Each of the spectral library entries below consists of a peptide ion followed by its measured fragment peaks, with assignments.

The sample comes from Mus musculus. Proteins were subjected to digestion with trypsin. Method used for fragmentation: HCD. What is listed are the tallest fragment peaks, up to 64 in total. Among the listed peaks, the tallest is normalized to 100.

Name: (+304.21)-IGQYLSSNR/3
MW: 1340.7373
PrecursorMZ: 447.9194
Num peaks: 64
136.076 99 Imm-Y
141.066 1
147.076 1
151.087 2
158.092 4 y(1)-NH3
159.092 3
169.061 2
173.129 2 internal LS-CO
175.119 13 y(1)
179.081 6
186.087 5 internal GQ
195.655 8
201.123 2 internal LS
202.082 1 internal SN
247.108 3
249.160 6
255.109 2
255.145 2
272.135 6 y(2)-NH3
289.162 3 y(2)
304.129 4
305.214 6 cleaved tag
323.225 1
337.166 3
342.141 2
359.167 2 y(3)-NH3
359.204 3
365.161 1
376.194 15 y(3)
390.303 8 a(1)
418.298 29 b(1)
422.182 2
423.185 2
427.205 1
433.216 2
445.216 4 y(4)-H2O
446.199 5 y(4)-NH3
451.320 3
463.226 100 y(4)
472.289 2
474.318 2
475.320 24 b(2)
492.347 19
529.309 8
530.312 9
558.300 4 y(5)-H2O
559.280 2 y(5)-NH3
575.384 11 a(3)
576.310 44 y(5)
602.377 4
603.378 79 b(3)
715.386 1
716.392 2
721.362 3 y(6)-H2O
721.420 4
722.348 1 y(6)-NH3
738.446 11 a(4)
739.373 24 y(6)
749.415 7 b(4)-NH3
765.439 2
766.442 38 b(4)
772.410 1
773.413 5
850.404 1 y(7)-NH3
Estimated probability: 99%